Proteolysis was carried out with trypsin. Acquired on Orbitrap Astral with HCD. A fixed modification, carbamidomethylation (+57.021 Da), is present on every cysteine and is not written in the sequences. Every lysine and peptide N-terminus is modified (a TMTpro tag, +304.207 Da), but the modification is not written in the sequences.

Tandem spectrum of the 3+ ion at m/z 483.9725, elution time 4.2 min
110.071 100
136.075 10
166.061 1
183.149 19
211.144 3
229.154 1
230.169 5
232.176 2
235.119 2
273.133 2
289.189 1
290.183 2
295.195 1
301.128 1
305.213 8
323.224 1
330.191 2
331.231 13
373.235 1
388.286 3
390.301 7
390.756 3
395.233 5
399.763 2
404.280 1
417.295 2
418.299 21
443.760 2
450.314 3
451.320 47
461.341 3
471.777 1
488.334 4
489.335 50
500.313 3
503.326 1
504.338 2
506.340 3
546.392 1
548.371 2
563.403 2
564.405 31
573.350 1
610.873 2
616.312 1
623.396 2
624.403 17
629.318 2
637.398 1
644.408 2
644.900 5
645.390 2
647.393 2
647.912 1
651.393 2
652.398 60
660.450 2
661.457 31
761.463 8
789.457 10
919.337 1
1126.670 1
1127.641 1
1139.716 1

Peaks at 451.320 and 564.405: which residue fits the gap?
Observed 113.085, residue mass 113.084, matched to leucine or isoleucine (L/I).

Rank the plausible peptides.
LAYHPLK
Reliability: 99%
Other possibilities: none

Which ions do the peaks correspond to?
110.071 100 imm. H
136.075 10 imm. Y
166.061 1 ?
183.149 19 int(PL-CO)
211.144 3 int(PL)
229.154 1 ?
230.169 5 ?
232.176 2 ?
235.119 2 int(HP)
273.133 2 int(YH-CO)
289.189 1 ?
290.183 2 ?
295.195 1 ?
301.128 1 int(YH)
305.213 8 whole tag
323.224 1 ?
330.191 2 ?
331.231 13 y3^2+
373.235 1 ?
388.286 3 ?
390.301 7 a1
390.756 3 ?
395.233 5 b4^2+
399.763 2 y4^2+
404.280 1 ?
417.295 2 ?
418.299 21 b1
443.760 2 b5^2+
450.314 3 ?
451.320 47 y1
461.341 3 a2
471.777 1 ?
488.334 4 ?
489.335 50 b2
500.313 3 ?
503.326 1 ?
504.338 2 ?
506.340 3 ?
546.392 1 y2-H2O
548.371 2 ?
563.403 2 ?
564.405 31 y2
573.350 1 ?
610.873 2 ?
616.312 1 ?
623.396 2 ?
624.403 17 a3
629.318 2 ?
637.398 1 ?
644.408 2 ?
644.900 5 ?
645.390 2 ?
647.393 2 ?
647.912 1 ?
651.393 2 ?
652.398 60 b3
660.450 2 ?
661.457 31 y3
761.463 8 a4
789.457 10 b4
919.337 1 ?
1126.670 1 ?
1127.641 1 ?
1139.716 1 ?

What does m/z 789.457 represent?
m/z 789.457 is due to b4, that is, the first 4 residues (LAYH), charge 1+.